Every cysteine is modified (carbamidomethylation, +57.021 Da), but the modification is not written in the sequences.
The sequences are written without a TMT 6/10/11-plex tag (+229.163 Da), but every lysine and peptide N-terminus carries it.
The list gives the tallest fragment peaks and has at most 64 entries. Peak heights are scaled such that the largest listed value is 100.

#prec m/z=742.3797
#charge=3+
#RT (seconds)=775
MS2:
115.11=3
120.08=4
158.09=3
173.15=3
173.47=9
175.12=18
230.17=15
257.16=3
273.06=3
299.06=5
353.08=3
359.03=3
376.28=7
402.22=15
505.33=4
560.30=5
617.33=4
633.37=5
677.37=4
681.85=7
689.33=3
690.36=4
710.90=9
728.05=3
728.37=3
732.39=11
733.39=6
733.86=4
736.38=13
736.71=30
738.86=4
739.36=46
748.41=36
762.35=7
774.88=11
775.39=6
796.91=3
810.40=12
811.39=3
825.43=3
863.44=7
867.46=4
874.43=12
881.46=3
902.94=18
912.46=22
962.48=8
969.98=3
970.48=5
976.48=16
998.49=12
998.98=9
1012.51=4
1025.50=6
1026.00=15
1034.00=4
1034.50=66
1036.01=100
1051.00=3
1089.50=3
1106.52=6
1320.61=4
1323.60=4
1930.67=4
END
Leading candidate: GDSSGEKNEDAAQGFVR, 0.99
Calculated mass: 2224.1126 Da; Mass error: +2.1 ppm; Share of listed intensity explained: 52%; Backbone bonds with an ion: 14 of 16; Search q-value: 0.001; Source protein: SPX domain-containing protein (CHLRE_09g402775v5, A0A2K3DF66); Residues: 186-202; Protein's organism: Chlamydomonas reinhardtii; Measured neutral mass: 2224.117 Da
Fragment ions: [(120.08, "imm. F"), (158.09, "y(1)-NH3"), (175.12, "y(1)"), (230.17, "intact tag"), (257.16, "y(2)-NH3"), (402.22, "b(2)"), (560.30, "b(7)^2+"), (617.33, "b(8)^2+"), (677.37, "y(6)"), (681.85, "b(9)^2+"), (732.39, "y(11)^2+"), (736.38, "precursor-H2O^3+"), (736.71, "precursor-NH3^3+"), (739.36, "b(10)^2+"), (748.41, "y(7)"), (762.35, "b(6)"), (774.88, "b(11)^2+"), (796.91, "y(12)^2+"), (810.40, "b(12)^2+"), (825.43, "y(13)^2+"), (863.44, "y(8)"), (874.43, "b(13)^2+"), (902.94, "b(14)^2+"), (912.46, "y(15)^2+"), (976.48, "b(15)^2+"), (1026.00, "b(16)^2+"), (1089.50, "y(10)-NH3"), (1106.52, "y(10)")]

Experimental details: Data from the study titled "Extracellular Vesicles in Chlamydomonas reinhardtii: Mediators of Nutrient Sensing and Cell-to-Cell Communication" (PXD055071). The material is from Chlamydomonas reinhardtii. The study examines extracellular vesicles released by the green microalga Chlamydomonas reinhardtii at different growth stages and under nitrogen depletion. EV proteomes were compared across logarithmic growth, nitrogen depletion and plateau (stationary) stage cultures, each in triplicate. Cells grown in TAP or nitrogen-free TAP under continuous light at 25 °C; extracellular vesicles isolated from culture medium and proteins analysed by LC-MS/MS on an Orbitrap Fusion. Sample details: material: extracellular vesicles from culture medium. Proteolysis: trypsin. Tandem mass spectra were obtained on Orbitrap Fusion by means of HCD fragmentation.